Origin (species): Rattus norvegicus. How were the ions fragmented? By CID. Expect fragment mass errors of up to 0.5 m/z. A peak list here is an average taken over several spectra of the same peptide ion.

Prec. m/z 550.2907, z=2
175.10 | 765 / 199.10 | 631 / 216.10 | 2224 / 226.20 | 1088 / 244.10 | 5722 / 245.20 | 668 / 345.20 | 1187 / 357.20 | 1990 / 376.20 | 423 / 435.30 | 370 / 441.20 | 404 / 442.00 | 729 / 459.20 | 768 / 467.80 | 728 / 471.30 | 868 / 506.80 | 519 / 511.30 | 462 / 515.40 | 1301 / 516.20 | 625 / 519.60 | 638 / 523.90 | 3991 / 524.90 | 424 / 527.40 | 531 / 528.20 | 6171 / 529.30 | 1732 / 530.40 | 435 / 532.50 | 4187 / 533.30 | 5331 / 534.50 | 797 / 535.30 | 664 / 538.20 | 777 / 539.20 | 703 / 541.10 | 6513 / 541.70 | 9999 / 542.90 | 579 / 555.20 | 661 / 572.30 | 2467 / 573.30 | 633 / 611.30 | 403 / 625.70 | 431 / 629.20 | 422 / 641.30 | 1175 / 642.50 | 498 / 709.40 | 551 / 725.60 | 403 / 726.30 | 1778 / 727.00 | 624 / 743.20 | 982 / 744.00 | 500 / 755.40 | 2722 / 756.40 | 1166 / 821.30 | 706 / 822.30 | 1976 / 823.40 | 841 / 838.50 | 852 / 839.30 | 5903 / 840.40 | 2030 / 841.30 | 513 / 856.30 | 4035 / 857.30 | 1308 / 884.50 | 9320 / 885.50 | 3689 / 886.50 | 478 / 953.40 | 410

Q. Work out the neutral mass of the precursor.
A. A neutral mass of 1098.567 Da follows from (m/z − 1.00728) × 2.

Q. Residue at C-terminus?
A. Lysine, written K.

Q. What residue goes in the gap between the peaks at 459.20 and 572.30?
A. The observed gap, 113.10, agrees with the residue mass of leucine or isoleucine (L/I), 113.08.

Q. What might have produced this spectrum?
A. SQENLGNLPK, 99%

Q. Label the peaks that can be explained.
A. p-H2O++ at 541.70 | y8 at 884.50 | y5 at 528.20 | b8-NH3 at 839.30 | y2 at 244.10 | b8 at 856.30 | y8 13C at 885.50 | y7 at 755.40 | b5 at 572.30 | b2 at 216.10 | b8-NH3 13C at 840.40 | y3 at 357.20 | b7-NH3 at 726.30 | y5 13C at 529.30 | b8 13C at 857.30 | b3 at 345.20 | y6 at 641.30 | y7 13C at 756.40 | y2-H2O at 226.20 | b7 at 743.20 | y4 at 471.30 | b8-H2O at 838.50 | b4 at 459.20 | b4-NH3 at 442.00 | b5-NH3 at 555.20 | b5 13C at 573.30 | b2-NH3 at 199.10 | y9++ at 506.80 | y5-NH3 at 511.30 | b6 at 629.20 | b9 at 953.40 | b4-H2O at 441.20 | b6-H2O at 611.30

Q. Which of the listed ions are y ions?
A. y2, y3, y4, y5, y6, y7, y8 and y9.

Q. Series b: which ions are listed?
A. b2, b3, b4, b5, b6, b7, b8 and b9.

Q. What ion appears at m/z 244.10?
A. m/z 244.10 represents y2, namely the last 2 residues (PK), charge 1+.

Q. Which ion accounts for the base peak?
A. That's p-H2O++ at m/z 541.70, in other words the whole peptide after loss of water.